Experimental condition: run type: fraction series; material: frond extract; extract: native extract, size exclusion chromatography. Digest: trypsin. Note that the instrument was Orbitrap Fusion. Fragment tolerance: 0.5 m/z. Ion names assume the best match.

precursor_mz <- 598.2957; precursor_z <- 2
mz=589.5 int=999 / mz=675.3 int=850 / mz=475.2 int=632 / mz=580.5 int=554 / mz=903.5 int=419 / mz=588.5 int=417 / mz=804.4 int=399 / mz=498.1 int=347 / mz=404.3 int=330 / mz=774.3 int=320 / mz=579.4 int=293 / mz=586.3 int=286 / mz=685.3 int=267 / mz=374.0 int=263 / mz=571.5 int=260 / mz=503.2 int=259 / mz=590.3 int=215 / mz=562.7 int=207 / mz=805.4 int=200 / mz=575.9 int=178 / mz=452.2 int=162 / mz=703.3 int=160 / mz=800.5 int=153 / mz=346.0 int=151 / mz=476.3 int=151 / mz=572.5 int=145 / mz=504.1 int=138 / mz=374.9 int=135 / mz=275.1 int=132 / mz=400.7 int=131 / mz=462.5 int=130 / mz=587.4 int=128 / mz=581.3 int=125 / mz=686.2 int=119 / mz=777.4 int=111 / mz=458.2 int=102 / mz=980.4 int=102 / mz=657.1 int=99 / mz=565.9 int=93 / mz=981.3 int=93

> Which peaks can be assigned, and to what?
404.3 is y3 | 475.2 is y4 | 675.3 is y6 | 804.4 is y7 | 903.5 is y8 | 452.2 is y8++ | 458.2 is y4-NH3 | 275.1 is b2-H2O | 503.2 is b4-H2O | 703.3 is b6-H2O | 774.3 is b7-H2O | 589.5 is prec-H2O++ | 476.3 is y4 isotope | 805.4 is y7 isotope

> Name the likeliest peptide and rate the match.
EYVESLAQEK
Confidence: near certain